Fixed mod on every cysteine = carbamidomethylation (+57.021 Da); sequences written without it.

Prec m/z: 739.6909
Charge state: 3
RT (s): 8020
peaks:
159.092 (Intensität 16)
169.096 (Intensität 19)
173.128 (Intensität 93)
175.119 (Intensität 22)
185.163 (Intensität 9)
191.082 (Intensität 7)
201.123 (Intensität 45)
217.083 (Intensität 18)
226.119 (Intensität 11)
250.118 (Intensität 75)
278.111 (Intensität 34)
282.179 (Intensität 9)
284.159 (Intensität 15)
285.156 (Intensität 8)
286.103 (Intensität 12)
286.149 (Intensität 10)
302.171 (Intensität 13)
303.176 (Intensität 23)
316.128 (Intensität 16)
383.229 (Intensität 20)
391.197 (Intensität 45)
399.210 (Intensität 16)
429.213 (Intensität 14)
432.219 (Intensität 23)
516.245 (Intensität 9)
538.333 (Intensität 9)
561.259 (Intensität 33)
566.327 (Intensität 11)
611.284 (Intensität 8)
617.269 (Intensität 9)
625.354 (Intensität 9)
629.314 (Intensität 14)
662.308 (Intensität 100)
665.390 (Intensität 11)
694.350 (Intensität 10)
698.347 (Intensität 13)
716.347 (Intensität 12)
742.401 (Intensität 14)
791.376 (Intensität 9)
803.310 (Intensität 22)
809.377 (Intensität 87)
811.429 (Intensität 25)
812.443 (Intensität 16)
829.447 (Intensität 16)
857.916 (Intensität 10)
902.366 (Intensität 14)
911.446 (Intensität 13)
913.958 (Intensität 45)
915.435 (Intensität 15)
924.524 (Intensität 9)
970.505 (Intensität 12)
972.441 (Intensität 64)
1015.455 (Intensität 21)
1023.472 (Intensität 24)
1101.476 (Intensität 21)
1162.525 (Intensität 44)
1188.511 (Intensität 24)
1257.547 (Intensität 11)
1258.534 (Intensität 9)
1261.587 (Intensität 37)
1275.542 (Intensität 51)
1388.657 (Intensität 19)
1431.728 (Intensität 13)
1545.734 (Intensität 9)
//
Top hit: TVTVWELISSEYFTEEQR - 99%
Modified residues: none | Formula: C100H149N23O34 | Precursor mass error: -5.8 ppm | Intensity explained: 55% | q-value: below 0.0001
Assigned peaks:
662.308: y5
173.128: a2
809.377: y6
972.441: y7
1275.542: y10
201.123: b2
561.259: y4
811.429: b7-H2O
1188.511: y9
432.219: y3
303.176: y2
175.119: y1
1101.476: y8
383.229: b4-H2O
217.083: int(SE)
159.092: immonium W
829.447: b7
316.128: int(WE)
284.159: b3-H2O
429.213: int(WEL)
302.171: b3
698.347: b6-H2O
1257.547: y10-H2O
286.149: y2-NH3
791.376: y6-H2O
516.245: int(TVWE)
924.524: b8-H2O
1258.534: y10-NH3

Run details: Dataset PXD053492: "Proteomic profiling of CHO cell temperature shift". The sample was obtained from Cricetulus griseus. Conditions of this sample: strain: CHO-K1 (monoclonal antibody producing); material: cells; medium: SFM-II; treatment: temperature shift to 31 °C. Proteolysis: trypsin. Instrument used: Orbitrap Eclipse. Fragmentation used: HCD.